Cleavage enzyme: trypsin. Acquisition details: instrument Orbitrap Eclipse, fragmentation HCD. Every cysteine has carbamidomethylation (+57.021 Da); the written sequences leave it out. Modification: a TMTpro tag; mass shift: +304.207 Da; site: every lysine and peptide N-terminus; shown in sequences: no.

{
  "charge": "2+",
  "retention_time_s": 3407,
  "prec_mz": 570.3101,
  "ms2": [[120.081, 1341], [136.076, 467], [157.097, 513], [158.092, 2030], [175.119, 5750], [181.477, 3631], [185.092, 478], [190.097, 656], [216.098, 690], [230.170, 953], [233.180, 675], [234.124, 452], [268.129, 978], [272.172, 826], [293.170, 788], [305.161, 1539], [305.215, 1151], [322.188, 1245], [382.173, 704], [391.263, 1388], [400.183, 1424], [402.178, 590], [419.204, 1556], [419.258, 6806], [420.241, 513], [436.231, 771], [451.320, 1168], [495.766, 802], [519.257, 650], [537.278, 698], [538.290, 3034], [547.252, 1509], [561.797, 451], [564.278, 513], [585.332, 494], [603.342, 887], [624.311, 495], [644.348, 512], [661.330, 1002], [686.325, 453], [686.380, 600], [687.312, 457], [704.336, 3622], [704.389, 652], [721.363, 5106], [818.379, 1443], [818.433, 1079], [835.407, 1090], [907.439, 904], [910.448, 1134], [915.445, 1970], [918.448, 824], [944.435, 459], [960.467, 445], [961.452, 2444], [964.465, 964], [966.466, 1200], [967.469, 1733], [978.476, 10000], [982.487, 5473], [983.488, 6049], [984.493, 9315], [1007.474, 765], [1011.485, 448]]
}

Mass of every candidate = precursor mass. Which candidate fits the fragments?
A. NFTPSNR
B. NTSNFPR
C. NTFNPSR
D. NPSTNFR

NPSTNFR, labeled D. Match counts for b and y ions: 3 for A, 4 for B, 3 for C and 10 for D.

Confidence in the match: 99%
Interpreted peaks: 120.081: immonium F; 158.092: y1-NH3; 175.119: y1; 305.161: y2-NH3; 305.215: intact tag; 322.188: y2; 391.263: a1; 400.183: int. PSTN; 419.204: y3-NH3; 419.258: b1; 436.231: y3; 537.278: y4; 547.252: int. PSTNF; 561.797: parent-NH3++; 585.332: b3-H2O; 603.342: b3; 624.311: y5; 686.380: b4-H2O; 704.336: y6-NH3; 704.389: b4; 721.363: y6; 818.433: b5